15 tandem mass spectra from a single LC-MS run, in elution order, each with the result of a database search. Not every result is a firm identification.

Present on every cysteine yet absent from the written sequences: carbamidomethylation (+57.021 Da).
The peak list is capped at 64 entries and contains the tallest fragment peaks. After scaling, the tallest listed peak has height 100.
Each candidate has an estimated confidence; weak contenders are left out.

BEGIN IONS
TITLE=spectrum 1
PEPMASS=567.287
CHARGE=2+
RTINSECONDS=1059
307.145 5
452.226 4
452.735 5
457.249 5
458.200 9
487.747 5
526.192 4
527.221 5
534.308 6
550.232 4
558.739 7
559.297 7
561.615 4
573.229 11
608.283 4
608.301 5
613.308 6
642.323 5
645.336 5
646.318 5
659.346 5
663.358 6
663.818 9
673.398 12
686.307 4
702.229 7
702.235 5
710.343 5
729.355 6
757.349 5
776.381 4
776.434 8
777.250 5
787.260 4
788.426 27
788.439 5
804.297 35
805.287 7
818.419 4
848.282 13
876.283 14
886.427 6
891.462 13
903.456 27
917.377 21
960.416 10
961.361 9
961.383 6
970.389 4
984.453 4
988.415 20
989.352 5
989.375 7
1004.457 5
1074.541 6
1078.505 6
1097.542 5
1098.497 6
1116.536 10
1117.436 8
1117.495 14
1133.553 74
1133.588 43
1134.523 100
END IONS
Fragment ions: y4 at 534.308; y5 at 663.358; y6 at 776.434; y7 at 891.462; y5-H2O at 645.336; y5-NH3 at 646.318
Possible sequences:
#1 NQDIEVCKK, 0.90
Calculated monoisotopic mass: 1132.5547 Da; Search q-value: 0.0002

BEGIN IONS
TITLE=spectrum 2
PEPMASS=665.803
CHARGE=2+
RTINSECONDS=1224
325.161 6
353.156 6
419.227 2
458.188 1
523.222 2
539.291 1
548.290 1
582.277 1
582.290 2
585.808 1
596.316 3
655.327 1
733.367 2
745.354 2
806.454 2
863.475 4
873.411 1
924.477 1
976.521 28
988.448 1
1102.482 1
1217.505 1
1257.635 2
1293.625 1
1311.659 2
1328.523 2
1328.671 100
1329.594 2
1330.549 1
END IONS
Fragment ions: y4 at 419.227; y5 at 582.290; y6 at 745.354; y7 at 873.411; y8 at 988.448; y9 at 1102.482; y10 at 1217.505; b4 at 458.188
Possible sequences:
#1 IDNDQYYGQSK, 0.90
Calculated monoisotopic mass: 1329.5837 Da; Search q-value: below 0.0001

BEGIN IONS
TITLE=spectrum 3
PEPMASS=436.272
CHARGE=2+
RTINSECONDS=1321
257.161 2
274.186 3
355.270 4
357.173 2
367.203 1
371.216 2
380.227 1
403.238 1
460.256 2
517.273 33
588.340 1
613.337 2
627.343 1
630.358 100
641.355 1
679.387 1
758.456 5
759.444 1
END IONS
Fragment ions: y2 at 274.186; y3 at 403.238; y4 at 460.256; y5 at 517.273; y6 at 630.358; y7 at 758.456; b3 at 355.270; y2-NH3 at 257.161; y6-NH3 at 613.337; y7-NH3(2+) at 371.216
Possible sequences:
#1 LKLGGEVR, 0.99
Calculated monoisotopic mass: 870.5287 Da; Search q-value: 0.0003

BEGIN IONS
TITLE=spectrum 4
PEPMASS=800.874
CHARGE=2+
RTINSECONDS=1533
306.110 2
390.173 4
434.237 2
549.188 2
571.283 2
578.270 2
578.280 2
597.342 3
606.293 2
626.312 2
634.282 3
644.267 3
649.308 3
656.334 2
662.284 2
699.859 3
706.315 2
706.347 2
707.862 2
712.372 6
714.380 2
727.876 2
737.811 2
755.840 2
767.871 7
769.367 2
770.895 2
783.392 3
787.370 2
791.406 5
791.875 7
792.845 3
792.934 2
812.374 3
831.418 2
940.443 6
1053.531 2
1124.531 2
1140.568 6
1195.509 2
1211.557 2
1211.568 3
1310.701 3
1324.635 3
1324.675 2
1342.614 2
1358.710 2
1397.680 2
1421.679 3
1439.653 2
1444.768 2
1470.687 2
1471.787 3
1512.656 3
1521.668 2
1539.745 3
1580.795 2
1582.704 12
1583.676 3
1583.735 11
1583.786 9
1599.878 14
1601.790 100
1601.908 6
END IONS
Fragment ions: y6 at 712.372; y10 at 1124.531; y11 at 1211.568; y11(2+) at 606.293; y12 at 1324.635; b3 at 390.173; y7-H2O at 831.418; precursor-H2O(2+) at 791.875
Possible sequences:
#1 M[Oxidation]EISSTSHPFYTGK, 0.85
#2 another sequence or form, 0.15
Calculated monoisotopic mass: 1599.7239 Da; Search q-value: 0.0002; Protein: Large ribosomal subunit protein bL31B (rpmE2, A0A3M7L6I4); Species: Chryseobacterium nematophagum

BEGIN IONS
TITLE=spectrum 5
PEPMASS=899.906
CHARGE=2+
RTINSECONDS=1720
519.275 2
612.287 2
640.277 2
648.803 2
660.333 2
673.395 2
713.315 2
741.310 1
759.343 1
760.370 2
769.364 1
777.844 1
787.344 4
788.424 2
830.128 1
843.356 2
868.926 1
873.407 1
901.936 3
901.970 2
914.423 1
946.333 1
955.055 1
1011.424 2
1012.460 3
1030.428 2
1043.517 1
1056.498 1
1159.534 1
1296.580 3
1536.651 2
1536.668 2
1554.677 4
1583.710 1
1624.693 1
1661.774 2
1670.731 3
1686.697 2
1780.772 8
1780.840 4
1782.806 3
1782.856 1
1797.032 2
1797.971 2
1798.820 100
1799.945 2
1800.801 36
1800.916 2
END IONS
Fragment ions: y5 at 519.275; y7 at 769.364; y9 at 1012.460; y10 at 1159.534; y11 at 1296.580; y11(2+) at 648.803; y12(2+) at 713.315; y13 at 1554.677; y13(2+) at 777.844; y14(2+) at 843.356; b5 at 640.277; b6 at 787.344; b8 at 1030.428; y13-H2O at 1536.668
Possible sequences:
#1 LMEEHFNESYAETAK, 0.90
Calculated monoisotopic mass: 1797.7880 Da; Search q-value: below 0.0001

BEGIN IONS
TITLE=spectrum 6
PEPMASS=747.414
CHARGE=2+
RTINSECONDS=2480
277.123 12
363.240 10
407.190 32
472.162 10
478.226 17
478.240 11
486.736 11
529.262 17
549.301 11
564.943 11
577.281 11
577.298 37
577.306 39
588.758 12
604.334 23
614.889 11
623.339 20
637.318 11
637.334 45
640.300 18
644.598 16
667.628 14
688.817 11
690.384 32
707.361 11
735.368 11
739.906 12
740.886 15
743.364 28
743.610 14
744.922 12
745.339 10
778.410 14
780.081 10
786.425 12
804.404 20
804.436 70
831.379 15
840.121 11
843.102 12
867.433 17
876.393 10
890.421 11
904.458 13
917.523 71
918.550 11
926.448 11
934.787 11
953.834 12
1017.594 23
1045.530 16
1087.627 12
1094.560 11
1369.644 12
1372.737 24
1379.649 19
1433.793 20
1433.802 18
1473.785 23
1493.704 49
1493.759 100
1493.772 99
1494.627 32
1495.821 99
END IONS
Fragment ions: y5 at 604.334; y7 at 804.436; y8 at 917.523; y10 at 1087.627; b3 at 407.190; b4 at 478.226; b5 at 577.298; b6 at 690.384; y7-H2O at 786.425; a5 at 549.301
Possible sequences:
#1 KYDAVISIGCVIR, 0.90
Calculated monoisotopic mass: 1492.8072 Da; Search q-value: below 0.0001; Protein: 6,7-dimethyl-8-ribityllumazine synthase (ribH, A0A3M7LFM8); Species: Chryseobacterium nematophagum

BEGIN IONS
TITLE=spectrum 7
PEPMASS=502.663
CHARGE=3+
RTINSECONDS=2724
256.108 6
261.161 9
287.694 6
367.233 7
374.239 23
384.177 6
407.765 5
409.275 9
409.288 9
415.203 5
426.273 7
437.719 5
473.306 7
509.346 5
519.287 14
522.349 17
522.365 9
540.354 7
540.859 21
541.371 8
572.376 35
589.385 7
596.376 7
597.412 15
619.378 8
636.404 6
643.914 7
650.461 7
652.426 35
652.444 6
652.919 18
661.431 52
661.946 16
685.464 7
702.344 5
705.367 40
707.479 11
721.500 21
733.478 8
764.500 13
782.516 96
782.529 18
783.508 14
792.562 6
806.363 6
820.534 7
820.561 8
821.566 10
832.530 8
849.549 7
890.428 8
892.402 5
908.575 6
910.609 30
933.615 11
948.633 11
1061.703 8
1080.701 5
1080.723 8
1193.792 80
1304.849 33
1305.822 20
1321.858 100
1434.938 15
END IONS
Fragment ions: y2 at 261.161; y3 at 374.239; y4 at 473.306; y5 at 572.376; y6 at 685.464; y7 at 782.516; y8 at 910.609; y10 at 1080.723; y10(2+) at 540.859; y11 at 1193.792; y11(2+) at 597.412; y12 at 1321.858; y12(2+) at 661.431; y13 at 1434.938; b4 at 426.273; b6 at 596.376; y12-NH3 at 1304.849; y12-NH3(2+) at 652.919; PIVVI internal at 522.365; PIVVIN internal at 636.404
Possible sequences:
#1 ALQLGLKPIVVINK, 0.99
Calculated monoisotopic mass: 1504.9705 Da; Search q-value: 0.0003; Protein: Large ribosomal subunit assembly factor BipA (typA, A0A3M7TIZ1); Species: Chryseobacterium nematophagum

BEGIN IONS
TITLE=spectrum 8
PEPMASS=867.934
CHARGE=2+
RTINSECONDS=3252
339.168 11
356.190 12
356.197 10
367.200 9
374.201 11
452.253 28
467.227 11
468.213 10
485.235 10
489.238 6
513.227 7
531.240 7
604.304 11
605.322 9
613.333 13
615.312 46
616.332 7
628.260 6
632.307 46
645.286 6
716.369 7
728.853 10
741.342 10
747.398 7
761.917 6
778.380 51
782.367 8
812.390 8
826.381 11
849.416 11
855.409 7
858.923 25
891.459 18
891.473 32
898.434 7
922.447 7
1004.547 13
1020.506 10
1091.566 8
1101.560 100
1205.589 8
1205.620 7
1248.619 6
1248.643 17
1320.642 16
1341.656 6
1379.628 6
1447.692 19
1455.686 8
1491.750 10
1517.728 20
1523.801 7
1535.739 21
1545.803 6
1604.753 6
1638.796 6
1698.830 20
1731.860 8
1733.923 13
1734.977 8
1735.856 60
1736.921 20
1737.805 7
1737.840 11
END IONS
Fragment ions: y6 at 747.398; y9 at 1020.506; y11 at 1205.589; y13 at 1447.692; b11 at 1101.560; b9-H2O at 855.409; precursor-H2O(2+) at 858.923
Possible sequences:
#1 TSVLENASADLVVCEK, 0.90
Calculated monoisotopic mass: 1733.8506 Da; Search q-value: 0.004
Likely co-fragmented peptide: LSSQDNSILYYFTGK, 2+, precursor 868.43. Ions: y4 at 452.253; b5 at 531.240; y5 at 615.312; b6 at 645.286; y6 at 778.380; y7 at 891.459; y8 at 1004.547; y10 at 1205.620; y11 at 1320.642; y13 at 1535.739

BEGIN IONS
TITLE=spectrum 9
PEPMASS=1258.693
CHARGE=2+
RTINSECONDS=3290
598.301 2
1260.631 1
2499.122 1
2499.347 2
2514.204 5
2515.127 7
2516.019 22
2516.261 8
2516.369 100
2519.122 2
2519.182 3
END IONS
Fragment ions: precursor at 2516.369
Possible sequences:
#1 FKAFDLPNGAPYNLQGVIIVPSR, 0.60
#2 another sequence or form, 0.40

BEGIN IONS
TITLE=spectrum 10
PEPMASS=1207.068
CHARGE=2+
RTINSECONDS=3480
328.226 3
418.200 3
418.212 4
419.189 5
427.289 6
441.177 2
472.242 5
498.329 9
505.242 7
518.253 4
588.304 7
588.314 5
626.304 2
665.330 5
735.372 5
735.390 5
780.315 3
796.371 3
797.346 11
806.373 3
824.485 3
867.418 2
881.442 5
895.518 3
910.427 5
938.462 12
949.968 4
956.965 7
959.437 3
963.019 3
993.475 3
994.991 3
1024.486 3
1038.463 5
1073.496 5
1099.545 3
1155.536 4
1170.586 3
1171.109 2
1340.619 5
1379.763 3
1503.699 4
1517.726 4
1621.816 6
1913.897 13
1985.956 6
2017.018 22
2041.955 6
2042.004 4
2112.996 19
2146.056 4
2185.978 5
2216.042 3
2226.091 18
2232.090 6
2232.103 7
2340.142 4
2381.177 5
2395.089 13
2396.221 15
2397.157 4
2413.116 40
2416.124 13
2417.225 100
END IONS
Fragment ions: y3 at 418.200; y5 at 588.314; y6 at 735.372; y10 at 1155.536; y12 at 1340.619; y13 at 1503.699; y18 at 2185.978; b4 at 505.242; b6 at 797.346; b7 at 910.427; b8 at 1073.496; b6-NH3 at 780.315; precursor at 2413.116
Possible sequences:
#1 NINYYEIYNASEGFFGIQDR, 0.90
Calculated monoisotopic mass: 2412.1022 Da; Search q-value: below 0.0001

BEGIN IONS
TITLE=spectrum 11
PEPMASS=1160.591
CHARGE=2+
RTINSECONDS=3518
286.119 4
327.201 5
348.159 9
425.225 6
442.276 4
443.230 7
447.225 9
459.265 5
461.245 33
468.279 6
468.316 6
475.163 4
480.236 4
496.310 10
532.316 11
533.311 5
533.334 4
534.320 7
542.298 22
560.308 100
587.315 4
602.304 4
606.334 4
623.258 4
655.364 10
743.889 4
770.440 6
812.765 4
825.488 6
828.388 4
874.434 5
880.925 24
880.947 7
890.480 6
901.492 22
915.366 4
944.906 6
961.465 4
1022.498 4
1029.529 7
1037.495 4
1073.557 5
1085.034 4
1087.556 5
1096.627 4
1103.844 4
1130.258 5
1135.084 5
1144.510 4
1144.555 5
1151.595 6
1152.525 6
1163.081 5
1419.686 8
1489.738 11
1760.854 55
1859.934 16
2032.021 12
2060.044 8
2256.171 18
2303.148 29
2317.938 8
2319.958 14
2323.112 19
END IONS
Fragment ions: y5 at 459.265; y7 at 587.315; y10 at 874.434; y16 at 1419.686; y19 at 1760.854; y19(2+) at 880.925; y20 at 1859.934; y22 at 2060.044; b3 at 348.159; b4 at 461.245; b5 at 560.308; b7 at 770.440; b8 at 901.492; b4-H2O at 443.230; b5-CH4SO at 496.310; b5-H2O at 542.298; a5 at 532.316; precursor-H2O(2+) at 1151.595; GLFE internal at 447.225
Possible sequences:
#1 M[Oxidation]LSIVPLMNGGGLFETGAGGSAPK, 0.90
Calculated monoisotopic mass: 2319.1603 Da; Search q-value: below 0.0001

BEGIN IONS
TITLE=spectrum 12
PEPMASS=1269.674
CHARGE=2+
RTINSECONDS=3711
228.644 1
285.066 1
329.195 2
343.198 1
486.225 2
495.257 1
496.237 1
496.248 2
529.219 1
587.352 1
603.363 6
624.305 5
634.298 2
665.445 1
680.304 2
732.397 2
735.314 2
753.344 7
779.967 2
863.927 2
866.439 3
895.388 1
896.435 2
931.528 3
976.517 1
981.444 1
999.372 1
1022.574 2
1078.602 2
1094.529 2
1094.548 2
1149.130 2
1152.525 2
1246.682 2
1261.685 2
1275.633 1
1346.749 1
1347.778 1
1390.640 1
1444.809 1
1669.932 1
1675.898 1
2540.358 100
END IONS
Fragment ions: y5 at 603.363; y6 at 732.397; y8 at 931.528; y11 at 1246.682; y13 at 1444.809; b5 at 496.237; b6 at 624.305; b7 at 753.344; b8 at 866.439; b9 at 981.444; b10 at 1094.529; b12-NH3 at 1275.633
Possible sequences:
#1 [Gln->pyro-Glu]-QIAAEQELDLVVISDKAEPFIAR, 0.90
Calculated monoisotopic mass: 2537.3377 Da; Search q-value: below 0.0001; Protein: Translation initiation factor IF-3 (infC, A0A3M7LF13); Species: Chryseobacterium nematophagum

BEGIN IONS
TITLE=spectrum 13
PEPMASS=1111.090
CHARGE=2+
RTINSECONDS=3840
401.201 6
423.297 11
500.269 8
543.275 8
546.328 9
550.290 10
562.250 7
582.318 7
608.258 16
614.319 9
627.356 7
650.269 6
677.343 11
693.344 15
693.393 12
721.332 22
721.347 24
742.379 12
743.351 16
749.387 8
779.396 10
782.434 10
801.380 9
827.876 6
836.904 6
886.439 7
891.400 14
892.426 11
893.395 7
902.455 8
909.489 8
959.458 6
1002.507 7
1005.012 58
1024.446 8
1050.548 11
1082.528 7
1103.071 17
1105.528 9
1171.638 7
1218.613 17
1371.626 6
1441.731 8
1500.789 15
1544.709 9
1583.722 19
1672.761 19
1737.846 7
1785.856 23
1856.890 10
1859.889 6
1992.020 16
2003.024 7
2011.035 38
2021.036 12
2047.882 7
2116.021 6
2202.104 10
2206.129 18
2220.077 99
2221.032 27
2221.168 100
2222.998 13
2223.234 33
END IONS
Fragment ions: y6 at 546.328; y7 at 693.393; y10 at 1050.548; y13 at 1441.731; y18(2+) at 1005.012; b4 at 423.297; b8 at 909.489; b10 at 1171.638; y18-NH3 at 1992.020; precursor at 2221.168
Possible sequences:
#1 VIPIIEDEYVDIEFGTGALK, 0.90
Calculated monoisotopic mass: 2220.1566 Da; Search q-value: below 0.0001; Protein: Valine--tRNA ligase (valS, A0A3M7L923); Species: Chryseobacterium nematophagum

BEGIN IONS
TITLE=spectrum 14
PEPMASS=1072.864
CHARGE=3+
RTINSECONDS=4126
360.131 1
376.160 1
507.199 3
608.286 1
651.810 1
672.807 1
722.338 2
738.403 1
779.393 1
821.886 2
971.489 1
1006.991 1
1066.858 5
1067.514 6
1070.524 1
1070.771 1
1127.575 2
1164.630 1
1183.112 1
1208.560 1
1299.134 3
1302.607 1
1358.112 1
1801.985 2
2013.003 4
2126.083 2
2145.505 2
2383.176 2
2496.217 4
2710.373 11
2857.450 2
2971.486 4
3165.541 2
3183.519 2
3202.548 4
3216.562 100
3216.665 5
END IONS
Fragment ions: y11(2+) at 608.286; y15(2+) at 821.886; y18(2+) at 971.489; y19 at 2013.003; y19(2+) at 1006.991; y20 at 2126.083; y21(2+) at 1127.575; y23 at 2496.217; y24(2+) at 1299.134; y25 at 2710.373; y26 at 2857.450; y27 at 2971.486; b3 at 360.131; b4 at 507.199; precursor-H2O(3+) at 1066.858; precursor at 3216.562; NNF internal at 376.160
Possible sequences:
#1 MNNFLTNQQIASLVDAIQSAEEHSTGEIR, 0.90
Calculated monoisotopic mass: 3215.5517 Da; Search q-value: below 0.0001

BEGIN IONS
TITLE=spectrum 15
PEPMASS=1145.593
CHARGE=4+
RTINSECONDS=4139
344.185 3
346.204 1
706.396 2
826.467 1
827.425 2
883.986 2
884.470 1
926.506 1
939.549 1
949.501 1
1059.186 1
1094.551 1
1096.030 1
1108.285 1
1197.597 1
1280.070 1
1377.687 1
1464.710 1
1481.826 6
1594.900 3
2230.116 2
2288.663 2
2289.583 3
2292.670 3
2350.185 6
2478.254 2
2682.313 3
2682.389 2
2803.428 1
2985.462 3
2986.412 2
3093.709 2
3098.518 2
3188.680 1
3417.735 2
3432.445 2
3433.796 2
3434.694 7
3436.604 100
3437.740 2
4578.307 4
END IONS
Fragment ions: y19 at 2350.185; y20 at 2478.254; y22 at 2682.313; y24(2+) at 1464.710; y25 at 2985.462; y26 at 3098.518; b14 at 1481.826; b15 at 1594.900; b16(2+) at 826.467; b17(2+) at 883.986; b18(2+) at 949.501; b21 at 2230.116
Possible sequences:
#1 IFLIHVAPSDIGFAIGDMGFQYFPEVEENEIKEELVQLNK, 0.60
#2 another sequence or form, 0.40

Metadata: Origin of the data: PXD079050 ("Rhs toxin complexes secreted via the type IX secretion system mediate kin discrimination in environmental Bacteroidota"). Source organism: Chryseobacterium nematophagum. The study asks how Rhs toxin complexes (RtnA, RtnB, RtnC) of Chryseobacterium nematophagum are secreted and whether secretion depends on the type IX secretion system. Culture supernatant proteins (secretomes) from wild type and a T9SS mutant were compared by label-free proteomics, three replicates each. Sample conditions: material: culture supernatant (secreted proteins); time: overnight culture; extract: TCA precipitation. The sample was digested using trypsin. The data come from timsTOF HT.